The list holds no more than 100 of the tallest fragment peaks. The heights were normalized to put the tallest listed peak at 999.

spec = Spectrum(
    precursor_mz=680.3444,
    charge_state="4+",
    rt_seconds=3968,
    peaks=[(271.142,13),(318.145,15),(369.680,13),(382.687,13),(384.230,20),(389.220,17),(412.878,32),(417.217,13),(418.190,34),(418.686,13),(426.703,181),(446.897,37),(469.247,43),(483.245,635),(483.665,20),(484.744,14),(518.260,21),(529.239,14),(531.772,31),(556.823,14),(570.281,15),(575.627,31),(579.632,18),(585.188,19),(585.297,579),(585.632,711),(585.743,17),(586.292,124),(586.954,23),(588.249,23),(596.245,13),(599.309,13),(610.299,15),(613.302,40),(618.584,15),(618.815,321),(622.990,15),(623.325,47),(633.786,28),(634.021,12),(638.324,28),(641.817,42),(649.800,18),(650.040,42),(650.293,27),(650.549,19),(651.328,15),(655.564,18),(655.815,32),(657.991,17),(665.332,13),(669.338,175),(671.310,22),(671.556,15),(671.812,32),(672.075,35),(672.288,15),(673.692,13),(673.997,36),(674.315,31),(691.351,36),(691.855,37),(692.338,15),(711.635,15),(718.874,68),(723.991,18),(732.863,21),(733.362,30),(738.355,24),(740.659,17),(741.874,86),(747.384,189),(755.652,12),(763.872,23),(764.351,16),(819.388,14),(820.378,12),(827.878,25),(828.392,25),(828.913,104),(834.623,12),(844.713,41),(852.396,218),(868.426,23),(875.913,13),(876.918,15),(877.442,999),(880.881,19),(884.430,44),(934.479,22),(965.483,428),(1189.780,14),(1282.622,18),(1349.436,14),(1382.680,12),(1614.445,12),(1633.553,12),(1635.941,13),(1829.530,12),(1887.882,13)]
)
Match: (pyro)-QVRDQQNLPYGVTPASPSGHSQGRR, very likely, 90%
Modifications: cyclisation to pyroglutamate on the N-terminus; Formula: C114H180N40O38; Monoisotopic mass: 2717.3382 Da; Precursor mass error: +3.8 ppm; Bonds covered: 9 of 24; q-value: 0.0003; From protein: Serine/threonine-protein kinase MARK2 (Mark2, Q05512); Protein positions: 601-625
Fragment ions: int(PYG) 318.15 | b6²⁺ 369.68 | y12³⁺ 412.88 | int(PYGV) 417.22 | b7-NH3²⁺ 418.19 | b7²⁺ 426.70 | b8²⁺ 483.25 | int(PYGVT) 518.26 | b9²⁺ 531.77 | y17³⁺ 585.30 | y17³⁺ iso1 585.63 | b5 610.30 | b10²⁺ 613.30 | y12²⁺ 618.82 | y18³⁺ 622.99 | b11²⁺ 641.82 | y13²⁺ 669.34 | b12²⁺ 691.35 | b12²⁺ iso1 691.86 | y14²⁺ 718.87 | b13-H2O²⁺ 732.86 | b13-NH3²⁺ 733.36 | b6 738.36 | b13²⁺ 741.87 | y15²⁺ 747.38 | y16²⁺ 828.91 | b7 852.40 | y17²⁺ 877.44 | b8 965.48 | b11 1282.62

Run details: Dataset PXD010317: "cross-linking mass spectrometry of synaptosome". The sample derives from Mus musculus. Experimental condition: run type: fraction series; strain: C57BL/6; material: cerebellum; extract: synaptosome fraction; treatment: DSSO cross-linking; fraction: SCX fraction 19. The proteins had been digested by trypsin. Which instrument and fragmentation? LTQ Orbitrap Elite and CID.